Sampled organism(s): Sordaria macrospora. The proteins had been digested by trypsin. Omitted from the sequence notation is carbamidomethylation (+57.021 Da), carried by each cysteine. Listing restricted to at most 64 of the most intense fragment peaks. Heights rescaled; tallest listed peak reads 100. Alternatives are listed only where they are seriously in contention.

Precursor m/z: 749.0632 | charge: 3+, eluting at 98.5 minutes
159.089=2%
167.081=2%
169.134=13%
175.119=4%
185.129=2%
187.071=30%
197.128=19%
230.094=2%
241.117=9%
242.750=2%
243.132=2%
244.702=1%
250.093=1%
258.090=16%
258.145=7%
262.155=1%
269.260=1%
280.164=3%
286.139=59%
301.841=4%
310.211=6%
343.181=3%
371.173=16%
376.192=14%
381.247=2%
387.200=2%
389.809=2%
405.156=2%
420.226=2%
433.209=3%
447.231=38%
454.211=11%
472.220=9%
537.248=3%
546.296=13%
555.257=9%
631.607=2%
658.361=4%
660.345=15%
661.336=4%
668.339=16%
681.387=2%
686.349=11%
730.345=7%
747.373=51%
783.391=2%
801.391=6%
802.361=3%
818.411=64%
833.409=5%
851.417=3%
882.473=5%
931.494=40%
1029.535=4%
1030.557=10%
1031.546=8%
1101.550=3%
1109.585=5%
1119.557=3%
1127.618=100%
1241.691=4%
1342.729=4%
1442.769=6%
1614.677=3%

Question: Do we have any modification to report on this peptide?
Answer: No, there is none to report.

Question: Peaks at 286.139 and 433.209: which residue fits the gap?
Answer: Gap 147.070: phenylalanine (F), residue mass 147.068.

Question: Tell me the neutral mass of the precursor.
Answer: 2244.168 Da, found by subtracting 1.00728 from the m/z and multiplying the difference by 3.

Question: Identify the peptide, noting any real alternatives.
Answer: DAVFPCITTLPVIASNVASNR
Conf.: high

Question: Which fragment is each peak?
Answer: 169.134 PV-28 internal, 175.119 y1, 185.129 IA internal, 187.071 b2, 197.128 PV internal, 230.094 PC-28 internal, 258.090 PC internal, 258.145 a3, 286.139 b3, 310.211 LPV internal, 371.173 PCI internal, 376.192 y3, 381.247 PVIA internal, 405.156 FPC internal, 433.209 b4, 447.231 y4, 472.220 PCIT internal, 546.296 y5, 660.345 y6, 686.349 PCITTL internal, 730.345 y7-17, 747.373 y7, 801.391 y8-17, 818.411 y8, 931.494 y9, 1030.557 y10, 1127.618 y11

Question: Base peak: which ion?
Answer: Peak m/z 1127.618 -> y11: the last 11 residues (PVIASNVASNR), charge 1+.